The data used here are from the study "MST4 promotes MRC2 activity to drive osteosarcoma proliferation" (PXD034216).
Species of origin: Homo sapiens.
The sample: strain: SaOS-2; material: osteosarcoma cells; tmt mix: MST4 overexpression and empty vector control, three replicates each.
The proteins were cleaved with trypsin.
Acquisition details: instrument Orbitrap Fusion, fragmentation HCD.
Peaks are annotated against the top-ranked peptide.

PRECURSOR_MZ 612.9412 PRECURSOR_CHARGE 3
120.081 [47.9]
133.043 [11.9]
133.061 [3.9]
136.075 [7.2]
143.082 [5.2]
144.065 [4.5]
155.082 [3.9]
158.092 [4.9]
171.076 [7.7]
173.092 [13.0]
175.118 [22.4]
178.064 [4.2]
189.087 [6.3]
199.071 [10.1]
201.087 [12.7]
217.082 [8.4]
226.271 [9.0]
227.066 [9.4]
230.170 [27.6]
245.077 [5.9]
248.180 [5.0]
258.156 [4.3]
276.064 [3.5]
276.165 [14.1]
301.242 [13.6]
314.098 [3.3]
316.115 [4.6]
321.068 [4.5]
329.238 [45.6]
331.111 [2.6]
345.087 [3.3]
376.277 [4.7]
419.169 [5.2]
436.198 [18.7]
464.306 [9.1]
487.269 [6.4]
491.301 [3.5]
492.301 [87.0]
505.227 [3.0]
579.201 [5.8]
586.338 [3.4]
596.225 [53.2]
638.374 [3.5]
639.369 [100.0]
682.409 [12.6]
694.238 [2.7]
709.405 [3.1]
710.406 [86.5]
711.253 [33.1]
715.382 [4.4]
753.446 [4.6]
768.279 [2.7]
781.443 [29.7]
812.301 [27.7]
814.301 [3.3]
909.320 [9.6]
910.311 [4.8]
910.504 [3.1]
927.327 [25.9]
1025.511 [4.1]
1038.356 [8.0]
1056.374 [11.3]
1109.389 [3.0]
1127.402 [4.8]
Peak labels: 120.081 [immonium F]; 133.043 [immonium C(cam)]; 136.075 [immonium Y]; 143.082 [AA internal]; 158.092 [y1-NH3]; 173.092 [AE-CO internal]; 175.118 [y1]; 189.087 [DT-CO internal]; 199.071 [DT-H2O internal]; 201.087 [AE internal]; 217.082 [DT internal]; 227.066 [ED-H2O internal]; 230.170 [cleaved tag]; 245.077 [ED internal]; 258.156 [y2-H2O]; 276.064 [DC(cam) internal]; 276.165 [y2]; 301.242 [a1]; 316.115 [AED internal]; 321.068 [C(cam)C(cam) internal]; 329.238 [b1]; 419.169 [y3-NH3]; 436.198 [y3]; 464.306 [a2]; 492.301 [b2]; 579.201 [y4-NH3]; 596.225 [y4]; 639.369 [b3]; 682.409 [a4]; 710.406 [b4]; 711.253 [y5]; 753.446 [a5]; 781.443 [b5]; 812.301 [y6]; 909.320 [y7-H2O]; 927.327 [y7]; 1025.511 [b7]; 1038.356 [y8-H2O]; 1056.374 [y8]; 1109.389 [y9-H2O]; 1127.402 [y9]
Ranking:
1) (tmt)-VYFAAEDTDC(cam)C(cam)TR, 99%
PTMs: a TMT 6/10/11-plex tag on the N-terminus, carbamidomethylation on C10 and carbamidomethylation on C11
Precursor error: -0.2 ppm
Share of listed intensity explained: 90%
Bond coverage: 12 of 12
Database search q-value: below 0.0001
Observed mass: 1835.802 Da